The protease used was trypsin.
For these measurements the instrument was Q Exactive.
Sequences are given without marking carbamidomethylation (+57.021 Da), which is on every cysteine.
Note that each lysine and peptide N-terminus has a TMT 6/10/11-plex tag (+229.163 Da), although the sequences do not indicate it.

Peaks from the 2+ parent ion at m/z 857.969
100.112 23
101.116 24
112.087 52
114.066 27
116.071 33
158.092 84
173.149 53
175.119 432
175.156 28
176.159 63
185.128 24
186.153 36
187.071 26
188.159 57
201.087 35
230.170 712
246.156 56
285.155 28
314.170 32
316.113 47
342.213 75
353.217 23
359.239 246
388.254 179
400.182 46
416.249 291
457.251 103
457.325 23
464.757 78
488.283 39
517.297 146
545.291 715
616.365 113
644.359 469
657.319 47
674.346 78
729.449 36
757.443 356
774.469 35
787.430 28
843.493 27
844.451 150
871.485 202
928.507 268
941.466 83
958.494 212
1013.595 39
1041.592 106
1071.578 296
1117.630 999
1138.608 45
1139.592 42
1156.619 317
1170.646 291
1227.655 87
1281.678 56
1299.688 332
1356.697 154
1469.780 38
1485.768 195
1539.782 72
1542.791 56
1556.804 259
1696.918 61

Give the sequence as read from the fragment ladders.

Neutral mass 1713.923 Da (precursor m/z 857.969, 2+).

y ions read from the C-terminal end; the starting point is water plus a proton (19.018):
y1 175.119: +156.101 = R
y2 246.156: +71.037 = A
y3 359.239: +113.083 = L/I
y4 488.283: +129.044 = E
y? 674.346: +186.063 = maybe W, or A + D, or E + G; order not shown
y? 787.430: +113.084 = L/I
y? 844.451: +57.021 = G
y? 958.494: +114.043 = N
y? 1071.578: +113.084 = L/I
y? 1170.646: +99.068 = V
y? 1299.688: +129.042 = E
Final y -> MH+: 415.24 = W with the terminal +229.16

b ions: N-terminus first, starting mass one proton (1.007):
b1 416.249: +415.242 = W with the terminal +229.16
b2 545.291: +129.042 = E
b3 644.359: +99.068 = V
b4 757.443: +113.084 = L/I
b5 871.485: +114.042 = N
b6 928.507: +57.022 = G
b7 1041.592: +113.085 = L/I
b8 1156.619: +115.027 = D
b9 1227.655: +71.036 = A
b10 1356.697: +129.042 = E
b11 1469.780: +113.083 = L/I
Whole peptide (MH+, less water) minus the last b ion: 227.14 = maybe A + R, or L/I + N, or Q + V; order not shown

The peptide assignment is WEVLNGIDAELAR, for which the calculated mass is 1713.925 Da. Note that the steps do not separate L from I.

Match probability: 99%
What each peak is: immonium R-NH3 (112.087) | y(1)-NH3 (158.092) | y(1) (175.119) | LA internal (185.128) | DA internal (187.071) | AE internal (201.087) | intact tag (230.170) | y(2) (246.156) | LNG internal (285.155) | AEL internal (314.170) | DAE internal (316.113) | y(3)-NH3 (342.213) | y(3) (359.239) | a(1) (388.254) | NGID internal (400.182) | b(1) (416.249) | y(4) (488.283) | a(2) (517.297) | b(2) (545.291) | a(3) (616.365) | b(3) (644.359) | y(6)-NH3 (657.319) | y(6) (674.346) | a(4) (729.449) | b(4) (757.443) | y(7) (787.430) | a(5) (843.493) | y(8) (844.451) | b(5) (871.485) | b(6) (928.507) | y(9)-NH3 (941.466) | y(9) (958.494) | a(7) (1013.595) | b(7) (1041.592) | y(10) (1071.578) | b(8)-H2O (1138.608) | b(8)-NH3 (1139.592) | b(8) (1156.619) | y(11) (1170.646) | b(9) (1227.655) | y(12)-H2O (1281.678) | y(12) (1299.688) | b(10) (1356.697) | b(11) (1469.780)